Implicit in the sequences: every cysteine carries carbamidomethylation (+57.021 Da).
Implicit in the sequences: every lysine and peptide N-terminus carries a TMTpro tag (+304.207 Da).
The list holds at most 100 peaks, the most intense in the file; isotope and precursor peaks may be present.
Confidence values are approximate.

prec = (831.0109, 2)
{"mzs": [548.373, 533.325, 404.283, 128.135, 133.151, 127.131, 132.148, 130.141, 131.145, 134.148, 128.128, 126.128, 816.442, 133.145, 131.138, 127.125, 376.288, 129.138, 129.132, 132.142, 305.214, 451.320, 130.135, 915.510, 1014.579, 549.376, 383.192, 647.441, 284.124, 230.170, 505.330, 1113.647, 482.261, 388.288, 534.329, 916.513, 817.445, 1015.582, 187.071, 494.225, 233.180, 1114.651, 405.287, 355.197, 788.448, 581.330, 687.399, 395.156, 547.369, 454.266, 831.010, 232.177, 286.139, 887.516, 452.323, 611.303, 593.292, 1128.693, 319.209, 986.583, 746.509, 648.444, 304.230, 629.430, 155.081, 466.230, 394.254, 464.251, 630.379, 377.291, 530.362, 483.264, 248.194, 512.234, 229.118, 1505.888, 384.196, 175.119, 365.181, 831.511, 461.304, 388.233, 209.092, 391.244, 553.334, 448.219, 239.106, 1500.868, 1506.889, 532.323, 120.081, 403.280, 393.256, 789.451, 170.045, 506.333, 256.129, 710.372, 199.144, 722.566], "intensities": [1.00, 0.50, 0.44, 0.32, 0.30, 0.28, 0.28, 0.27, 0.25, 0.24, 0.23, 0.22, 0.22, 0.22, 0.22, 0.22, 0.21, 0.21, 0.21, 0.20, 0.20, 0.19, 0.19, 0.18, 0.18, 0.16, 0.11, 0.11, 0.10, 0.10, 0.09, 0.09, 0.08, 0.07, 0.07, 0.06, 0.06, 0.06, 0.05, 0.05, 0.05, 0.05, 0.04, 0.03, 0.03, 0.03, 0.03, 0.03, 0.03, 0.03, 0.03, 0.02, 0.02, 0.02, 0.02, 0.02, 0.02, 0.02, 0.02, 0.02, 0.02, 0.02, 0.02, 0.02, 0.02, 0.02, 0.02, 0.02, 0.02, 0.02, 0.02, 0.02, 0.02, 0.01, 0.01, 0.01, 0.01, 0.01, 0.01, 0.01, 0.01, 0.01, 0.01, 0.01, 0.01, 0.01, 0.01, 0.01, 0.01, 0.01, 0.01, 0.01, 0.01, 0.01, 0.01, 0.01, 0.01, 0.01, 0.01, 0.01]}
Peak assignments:
y_2	548.37
b_2	533.33
b_1	404.28
reporter	128.14
reporter	133.15
reporter	127.13
reporter	132.15
reporter	130.14
reporter	131.15
reporter	134.15
reporter	128.13
reporter	126.13
b_5	816.44
reporter	133.15
reporter	131.14
reporter	127.13
a_1	376.29
reporter	129.14
reporter	129.13
reporter	132.14
whole tag	305.21
y_1	451.32
reporter	130.14
b_6	915.51
b_7	1014.58
y_2 iso1	549.38
int. PGEV	383.19
y_3	647.44
int. EPG	284.12
a_2	505.33
b_8	1113.65
int. PGEVV	482.26
b_2 iso1	534.33
b_6 iso1	916.51
b_5 iso1	817.45
b_7 iso1	1015.58
int. GE	187.07
b_8 iso1	1114.65
b_1 iso1	405.29
a_5	788.45
int. PGEVVV	581.33
b_4	687.40
precursor^2	831.01
int. GEV	286.14
a_6	887.52
y_1 iso1	452.32
y_8	1128.69
a_7	986.58
y_4	746.51
y_3 iso1	648.44
y_3-H2O	629.43
int. PG	155.08
b_3	630.38
a_1 iso1	377.29
y_2-H2O	530.36
int. PGEVV iso1	483.26
int. EV	229.12
int. PGEV iso1	384.20
precursor^2 iso1	831.51
a_5 iso1	789.45
a_2 iso1	506.33
int. VV	199.14
What it could be:
* VEPGEVVVPK: secure, 99%
Mods: only the fixed ones
Chemical formula: C64[13C]14H131N13[15N]4O21
Error: +1.0 ppm
Backbone bonds with an ion: 9 of 9
Protein match: Poly [ADP-ribose] polymerase 1 (Parp1, P27008)
Residues: 488-497
Species: Rattus norvegicus
Observed mass: 1660.007 Da
Order taken from the database: none

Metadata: Sample: Rattus norvegicus. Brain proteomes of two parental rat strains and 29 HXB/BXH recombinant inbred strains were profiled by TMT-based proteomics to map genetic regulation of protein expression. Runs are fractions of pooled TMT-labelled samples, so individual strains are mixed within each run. Sample details: material: whole brain. The peptides come from proteins digested with trypsin. Fragmentation was carried out by HCD, with Orbitrap Fusion as the instrument.